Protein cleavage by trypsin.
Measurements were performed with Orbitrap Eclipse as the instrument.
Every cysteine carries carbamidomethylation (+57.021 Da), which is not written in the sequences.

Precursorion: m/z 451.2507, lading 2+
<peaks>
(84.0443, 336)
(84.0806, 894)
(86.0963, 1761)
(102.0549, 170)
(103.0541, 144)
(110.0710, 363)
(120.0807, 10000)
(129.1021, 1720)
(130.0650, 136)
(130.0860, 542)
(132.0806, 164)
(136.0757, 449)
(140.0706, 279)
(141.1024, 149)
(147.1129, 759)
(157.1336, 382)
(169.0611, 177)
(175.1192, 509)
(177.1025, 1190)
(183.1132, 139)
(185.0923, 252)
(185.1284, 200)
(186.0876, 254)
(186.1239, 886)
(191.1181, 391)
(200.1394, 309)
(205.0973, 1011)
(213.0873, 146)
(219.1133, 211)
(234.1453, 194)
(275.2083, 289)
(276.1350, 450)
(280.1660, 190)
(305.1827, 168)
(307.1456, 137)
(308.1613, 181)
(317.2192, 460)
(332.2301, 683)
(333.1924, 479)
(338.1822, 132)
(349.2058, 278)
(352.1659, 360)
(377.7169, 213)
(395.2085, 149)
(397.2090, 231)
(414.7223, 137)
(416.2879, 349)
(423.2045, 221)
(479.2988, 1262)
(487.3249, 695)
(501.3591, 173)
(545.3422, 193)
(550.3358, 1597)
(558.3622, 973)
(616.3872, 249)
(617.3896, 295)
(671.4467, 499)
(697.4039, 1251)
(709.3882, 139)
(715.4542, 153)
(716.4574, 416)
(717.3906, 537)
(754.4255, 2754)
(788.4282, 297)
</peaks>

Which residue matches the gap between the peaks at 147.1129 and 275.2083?
gap=128.0954; residue=lysine (K); residue mass=128.0950

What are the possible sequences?
FGFAFGKK, very high

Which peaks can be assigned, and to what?
84.0806 K-NH3 immonium, 120.0807 F immonium, 129.1021 y1-H2O, 130.0860 y1-NH3, 147.1129 y1, 177.1025 a2, 186.1239 int(GK), 191.1181 int(FA-CO), 205.0973 b2, 219.1133 int(FA), 275.2083 y2, 276.1350 int(GFA), 332.2301 y3, 333.1924 int(FGK), 349.2058 y6(2+), 352.1659 b3, 377.7169 y7(2+), 395.2085 a4, 423.2045 b4, 479.2988 y4, 550.3358 y5, 697.4039 y6, 754.4255 y7
Probable second peptide in the scan: ETLAAVGLK [z=2] - 317.2192 y3, 416.2879 y4, 487.3249 y5, 558.3622 y6, 671.4467 y7